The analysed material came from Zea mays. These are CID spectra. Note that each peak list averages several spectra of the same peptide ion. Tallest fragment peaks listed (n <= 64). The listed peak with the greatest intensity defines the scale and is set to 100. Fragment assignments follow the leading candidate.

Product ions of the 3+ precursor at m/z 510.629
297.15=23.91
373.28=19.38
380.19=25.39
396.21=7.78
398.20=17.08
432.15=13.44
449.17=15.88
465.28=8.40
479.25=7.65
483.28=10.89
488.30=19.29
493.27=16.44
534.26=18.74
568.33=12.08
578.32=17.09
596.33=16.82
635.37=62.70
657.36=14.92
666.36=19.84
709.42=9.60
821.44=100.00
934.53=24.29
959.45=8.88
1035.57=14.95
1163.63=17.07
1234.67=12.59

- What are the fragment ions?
  373.28 y3
488.30 y4
635.37 y5
821.44 y6
934.53 y7
1035.57 y8
1163.63 y9
1234.67 y10
666.36 y11++
596.33 b6
709.42 b7
657.36 y11-H2O++
578.32 b6-H2O
568.33 a6
297.15 internal PAQ
396.21 internal VPAQ
398.20 internal PAQT
449.17 internal WFD

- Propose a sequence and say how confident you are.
  1) VVPAQTLWFDILK, 0.99

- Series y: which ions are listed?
  y3, y4, y5, y6, y7, y8, y9, y10 and y11.

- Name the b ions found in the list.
  b6 and b7.

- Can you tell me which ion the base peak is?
  The ion y6 gives the peak at m/z 821.44; it corresponds to the last 6 residues (WFDILK), charge 1+.